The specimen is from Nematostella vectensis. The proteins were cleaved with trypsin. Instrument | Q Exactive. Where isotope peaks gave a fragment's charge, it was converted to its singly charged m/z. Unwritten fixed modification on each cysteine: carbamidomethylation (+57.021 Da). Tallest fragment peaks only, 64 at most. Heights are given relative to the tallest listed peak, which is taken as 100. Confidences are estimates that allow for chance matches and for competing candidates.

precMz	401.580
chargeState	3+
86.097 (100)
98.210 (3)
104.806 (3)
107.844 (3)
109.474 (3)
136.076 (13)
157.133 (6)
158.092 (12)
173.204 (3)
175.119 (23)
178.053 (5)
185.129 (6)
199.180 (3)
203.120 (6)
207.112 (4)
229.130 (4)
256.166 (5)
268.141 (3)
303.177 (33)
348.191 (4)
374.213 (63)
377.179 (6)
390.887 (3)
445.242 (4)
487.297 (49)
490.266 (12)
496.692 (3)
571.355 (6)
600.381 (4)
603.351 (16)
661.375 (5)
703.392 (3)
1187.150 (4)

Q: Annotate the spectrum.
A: {"175.119": "y1", "303.177": "y3", "374.213": "y4", "487.297": "y5", "600.381": "y6", "348.191": "b3", "603.351": "b6", "158.092": "y1-NH3", "229.130": "y2-NH3", "207.112": "a2", "157.133": "internal-AL-CO", "185.129": "internal-AL", "256.166": "internal-LAA", "86.097": "Imm-L/I", "136.076": "Imm-Y"}

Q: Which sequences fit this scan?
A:
- YALLAAILAGAR: 0.99

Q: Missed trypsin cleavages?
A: No missed sites.